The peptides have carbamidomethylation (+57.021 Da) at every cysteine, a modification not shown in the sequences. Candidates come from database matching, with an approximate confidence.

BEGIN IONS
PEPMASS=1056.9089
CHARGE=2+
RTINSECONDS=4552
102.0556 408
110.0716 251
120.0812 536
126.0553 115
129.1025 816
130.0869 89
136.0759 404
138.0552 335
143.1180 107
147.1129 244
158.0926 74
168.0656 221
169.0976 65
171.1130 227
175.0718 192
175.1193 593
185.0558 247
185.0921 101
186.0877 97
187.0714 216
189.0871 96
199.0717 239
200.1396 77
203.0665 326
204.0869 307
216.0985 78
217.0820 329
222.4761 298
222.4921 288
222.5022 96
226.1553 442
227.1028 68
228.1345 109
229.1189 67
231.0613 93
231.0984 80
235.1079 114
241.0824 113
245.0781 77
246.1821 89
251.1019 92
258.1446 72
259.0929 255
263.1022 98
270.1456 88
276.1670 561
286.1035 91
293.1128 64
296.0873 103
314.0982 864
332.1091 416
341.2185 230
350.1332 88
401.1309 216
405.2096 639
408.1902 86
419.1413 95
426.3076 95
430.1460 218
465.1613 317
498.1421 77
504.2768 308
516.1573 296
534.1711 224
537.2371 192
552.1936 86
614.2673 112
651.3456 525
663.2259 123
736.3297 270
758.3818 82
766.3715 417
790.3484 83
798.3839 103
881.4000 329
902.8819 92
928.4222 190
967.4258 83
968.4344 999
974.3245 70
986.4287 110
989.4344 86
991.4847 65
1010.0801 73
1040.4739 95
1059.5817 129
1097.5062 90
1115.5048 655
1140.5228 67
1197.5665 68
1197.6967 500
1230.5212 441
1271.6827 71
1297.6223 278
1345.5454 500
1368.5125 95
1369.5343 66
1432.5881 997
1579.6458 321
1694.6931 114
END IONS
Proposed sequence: DSESDFSDDFSDDFVETR - 99%
Mods: none; Formula: C88H121N21O40; Calculated mass: 2111.8080 Da; Precursor error: -2.2 ppm; Share of listed intensity explained: 57%; Bond coverage: 16 of 17; Source protein: Remodeling and spacing factor 1 (RSF1, Q96T23); Location: 1186-1203; Organism: Homo sapiens; Observed mass: 2111.803 Da
Assignments: y1 175.1193; y2 276.1670; y3 405.2096; y4 504.2768; y5 651.3456; y6 766.3715; y7 881.4000; y8 968.4344; y9 1115.5048; y10 1230.5212; y11 1345.5454; y12 1432.5881; y13 1579.6458; y14 1694.6931; b2 203.0665; b3 332.1091; b4 419.1413; b5 534.1711; y1-NH3 158.0926; b2-H2O 185.0558; b3-H2O 314.0982; b4-H2O 401.1309; b5-H2O 516.1573; b6-H2O 663.2259; a2 175.0718; internal-SE-CO 189.0871; internal-SE-H2O 199.0717; internal-SE 217.0820; internal-VE 229.1189; internal-DD 231.0613; internal-ET 231.0984; internal-FS 235.1079; internal-DF 263.1022; internal-SDF 350.1332; internal-DFSD 465.1613; imm. E 102.0556; imm. F 120.0812

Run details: The specimen is from Homo sapiens. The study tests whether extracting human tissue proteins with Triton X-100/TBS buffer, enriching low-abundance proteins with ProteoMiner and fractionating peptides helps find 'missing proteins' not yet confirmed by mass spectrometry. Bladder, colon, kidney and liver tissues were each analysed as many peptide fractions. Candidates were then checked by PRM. Recorded for this sample: material: bladder tissue; method: LC-MS/MS, Q Exactive HF. The protease used was trypsin. MS2 fragmentation method: HCD.